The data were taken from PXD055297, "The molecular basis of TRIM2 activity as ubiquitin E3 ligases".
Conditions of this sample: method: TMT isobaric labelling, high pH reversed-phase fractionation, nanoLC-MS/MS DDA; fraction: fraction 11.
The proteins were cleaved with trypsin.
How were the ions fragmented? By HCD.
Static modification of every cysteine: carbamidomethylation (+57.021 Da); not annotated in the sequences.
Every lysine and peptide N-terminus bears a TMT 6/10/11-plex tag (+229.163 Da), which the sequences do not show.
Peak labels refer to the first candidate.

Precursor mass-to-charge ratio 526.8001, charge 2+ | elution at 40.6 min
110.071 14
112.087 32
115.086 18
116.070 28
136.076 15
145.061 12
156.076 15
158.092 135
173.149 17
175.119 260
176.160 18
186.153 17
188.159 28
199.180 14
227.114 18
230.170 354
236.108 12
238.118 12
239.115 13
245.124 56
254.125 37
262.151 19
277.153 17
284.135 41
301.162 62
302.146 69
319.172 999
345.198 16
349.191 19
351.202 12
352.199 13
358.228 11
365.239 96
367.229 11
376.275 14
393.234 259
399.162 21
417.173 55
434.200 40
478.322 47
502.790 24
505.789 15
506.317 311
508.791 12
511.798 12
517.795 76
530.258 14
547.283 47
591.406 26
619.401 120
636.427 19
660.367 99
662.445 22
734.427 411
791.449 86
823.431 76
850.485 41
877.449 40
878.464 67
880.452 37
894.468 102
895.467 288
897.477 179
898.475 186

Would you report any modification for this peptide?
No, nothing to report.

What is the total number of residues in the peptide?
7 residues.

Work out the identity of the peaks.
319.172  y3
734.427  b4
230.170  cleaved tag
506.317  b2
175.119  y1
393.234  b1
158.092  y1-NH3
619.401  b3
660.367  y6
365.239  a1
791.449  b5
517.795  precursor-H2O++
302.146  y3-NH3
301.162  y3-H2O
245.124  y2-NH3
417.173  y4-NH3
478.322  a2
547.283  y5
434.200  y4
112.087  immonium R-NH3
591.406  a3
262.151  y2
136.076  immonium Y
530.258  y5-NH3
145.061  internal GS

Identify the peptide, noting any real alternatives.
  YLIDGSR | 0.99